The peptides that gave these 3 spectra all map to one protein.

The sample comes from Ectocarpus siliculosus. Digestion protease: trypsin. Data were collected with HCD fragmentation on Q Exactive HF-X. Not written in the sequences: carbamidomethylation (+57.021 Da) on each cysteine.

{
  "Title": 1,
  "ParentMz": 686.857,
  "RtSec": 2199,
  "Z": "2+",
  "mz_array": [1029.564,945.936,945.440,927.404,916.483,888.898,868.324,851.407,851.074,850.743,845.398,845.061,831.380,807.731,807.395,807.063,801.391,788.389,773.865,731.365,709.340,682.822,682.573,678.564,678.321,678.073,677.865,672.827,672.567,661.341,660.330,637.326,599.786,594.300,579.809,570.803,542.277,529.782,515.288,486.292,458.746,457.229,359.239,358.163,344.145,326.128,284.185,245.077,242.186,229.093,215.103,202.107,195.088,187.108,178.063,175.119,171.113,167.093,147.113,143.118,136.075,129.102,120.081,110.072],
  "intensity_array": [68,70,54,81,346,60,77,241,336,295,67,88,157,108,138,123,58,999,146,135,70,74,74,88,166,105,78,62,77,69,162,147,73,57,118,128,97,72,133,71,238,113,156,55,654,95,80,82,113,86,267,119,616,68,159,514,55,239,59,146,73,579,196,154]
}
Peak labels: 175.119: y1 +R; 359.239: y3 +AL; 660.330: y6 +GED; 731.365: y7 +A; 788.389: y8 +G; 916.483: y9 +K; 458.746: y9(2+); 1029.564: y10 +L; 515.288: y10(2+); 579.809: y11(2+) +E; 637.326: y12(2+) +D; 215.103: b2 +VD; 344.145: b3 +E; 457.229: b4 +L; 570.803: y11-H2O(2+); 187.108: a2; 242.186: internal LK; 245.077: internal DE; 358.163: internal DEL
Best hit: VDELKGAGEDALR, very strong, 99%

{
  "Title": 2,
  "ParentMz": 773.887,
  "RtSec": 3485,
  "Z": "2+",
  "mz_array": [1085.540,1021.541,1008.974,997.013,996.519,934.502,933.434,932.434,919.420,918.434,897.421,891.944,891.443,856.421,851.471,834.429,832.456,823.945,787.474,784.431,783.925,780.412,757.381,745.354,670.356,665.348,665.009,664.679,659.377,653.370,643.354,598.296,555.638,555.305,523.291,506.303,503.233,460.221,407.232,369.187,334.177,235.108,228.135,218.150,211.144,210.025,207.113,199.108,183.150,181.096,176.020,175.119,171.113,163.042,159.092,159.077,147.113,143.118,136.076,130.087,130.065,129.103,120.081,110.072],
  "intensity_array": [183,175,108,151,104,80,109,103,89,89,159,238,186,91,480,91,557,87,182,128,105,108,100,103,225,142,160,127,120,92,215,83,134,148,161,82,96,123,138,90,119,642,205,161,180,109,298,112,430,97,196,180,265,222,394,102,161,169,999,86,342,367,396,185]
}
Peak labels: 147.113: y1 +K; 407.232: y3 +M(ox)I; 506.303: y4 +V; 653.370: y5 +F; 851.471: y7 +PT; 1085.540: y9 +SM(ox); 235.108: b2 +YA; 334.177: b3 +V; 129.103: y1-H2O; 130.087: y1-NH3; 787.474: y7-CH4SO; 934.502: y8-CH4SO; 1021.541: y9-CH4SO; 598.296: y10-H2O(2+); 207.113: a2; 120.081: imm(F); 136.076: imm(Y)
Best hit: YAVQSM(ox)PTFVM(ox)IK, very strong, 99%

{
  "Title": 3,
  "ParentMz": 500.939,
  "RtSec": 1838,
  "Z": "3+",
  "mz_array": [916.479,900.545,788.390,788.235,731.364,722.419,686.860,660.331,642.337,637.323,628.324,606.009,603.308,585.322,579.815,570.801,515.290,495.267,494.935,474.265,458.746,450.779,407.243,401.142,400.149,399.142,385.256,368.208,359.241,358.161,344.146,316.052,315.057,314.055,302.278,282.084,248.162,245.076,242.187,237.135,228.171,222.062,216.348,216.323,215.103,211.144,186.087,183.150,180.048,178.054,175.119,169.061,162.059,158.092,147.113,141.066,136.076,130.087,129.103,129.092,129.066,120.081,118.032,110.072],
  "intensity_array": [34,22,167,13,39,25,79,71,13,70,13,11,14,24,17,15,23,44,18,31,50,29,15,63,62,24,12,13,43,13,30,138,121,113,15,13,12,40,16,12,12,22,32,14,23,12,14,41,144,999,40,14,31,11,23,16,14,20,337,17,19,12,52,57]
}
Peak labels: 175.119: y1 +R; 359.241: y3 +AL; 474.265: y4 +D; 603.308: y5 +E; 660.331: y6 +G; 731.364: y7 +A; 788.390: y8 +G; 916.479: y9 +K; 458.746: y9(2+); 515.290: y10(2+) +L; 579.815: y11(2+) +E; 637.323: y12(2+) +D; 686.860: y13(2+) +V; 228.171: b2 +KV; 585.322: b5 +DEL; 158.092: y1-NH3; 570.801: y11-H2O(2+); 628.324: y12-H2O(2+); 211.144: b2-NH3; 494.935: parent-H2O(3+); 495.267: parent-NH3(3+); 186.087: internal GAG; 344.146: internal VDE; 358.161: internal DEL
Best hit: KVDELKGAGEDALR, very strong, 99%

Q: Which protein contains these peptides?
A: Thioredoxin domain-containing protein (Esi_0118_0045, D7FI80).

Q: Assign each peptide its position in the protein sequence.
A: YAVQSMPTFVMIK (203-215), KVDELKGAGEDALR (219-232), VDELKGAGEDALR (220-232).

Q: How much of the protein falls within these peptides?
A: 27 of 239 residues; coverage 11%.